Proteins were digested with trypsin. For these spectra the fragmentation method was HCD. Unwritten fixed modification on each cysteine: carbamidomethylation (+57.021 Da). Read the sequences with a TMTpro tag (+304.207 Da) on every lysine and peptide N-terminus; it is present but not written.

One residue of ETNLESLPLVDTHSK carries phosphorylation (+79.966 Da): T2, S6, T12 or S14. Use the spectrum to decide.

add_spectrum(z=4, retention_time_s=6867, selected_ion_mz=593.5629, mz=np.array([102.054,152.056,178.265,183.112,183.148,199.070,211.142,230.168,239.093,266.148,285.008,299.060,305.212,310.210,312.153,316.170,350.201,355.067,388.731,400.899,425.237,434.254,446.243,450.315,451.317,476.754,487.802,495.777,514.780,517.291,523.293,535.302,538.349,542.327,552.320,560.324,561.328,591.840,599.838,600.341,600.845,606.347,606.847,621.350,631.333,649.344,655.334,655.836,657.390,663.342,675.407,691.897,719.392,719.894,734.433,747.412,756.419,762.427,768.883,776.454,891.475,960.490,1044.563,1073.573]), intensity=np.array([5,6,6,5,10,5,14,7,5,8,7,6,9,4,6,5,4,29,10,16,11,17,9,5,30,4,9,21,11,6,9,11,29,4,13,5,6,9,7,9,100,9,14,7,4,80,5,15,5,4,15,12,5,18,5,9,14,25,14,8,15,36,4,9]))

Fits S6, not T2: b_2 at 535.302, b_3 at 649.344 and b_4 at 762.427. There is a fit between y_8³⁺ at 400.899, y_6²⁺ at 495.777 and y_8²⁺ at 600.845 and S6, and none between y_8³⁺ at 400.899, y_6²⁺ at 495.777 and y_8²⁺ at 600.845 and T12. ion(s): y_6²⁺ at 495.777, y_2 at 538.349 and y_8²⁺ at 600.845 | fits: S6 | does not fit: S14. The peptide is ETNLES[Phospho]LPLVDTHSK, with the modification on S6.

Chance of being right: 0.99
Peak annotations:
600.845 y_8²⁺
649.344 b_3
960.490 b_6-H3PO4
451.317 y_1
538.349 y_2
762.427 b_4
495.777 y_6²⁺
434.254 b_1
400.899 y_8³⁺
891.475 b_5
675.407 y_3
211.142 int. LP
756.419 y_11-H3PO4²⁺
552.320 y_7²⁺
691.897 y_10-H3PO4²⁺
425.237 int. PLVD
535.302 b_2
388.731 y_4²⁺
183.148 int. LP-CO
1073.573 b_7-H3PO4
446.243 y_5²⁺
305.212 intact tag
591.840 y_8-H2O²⁺
776.454 y_4
621.350 a_3
517.291 b_2-H2O
102.054 imm E
657.390 y_9²⁺
734.433 a_4
663.342 int. PLVDTH
631.333 b_3-H2O
310.210 int. PLV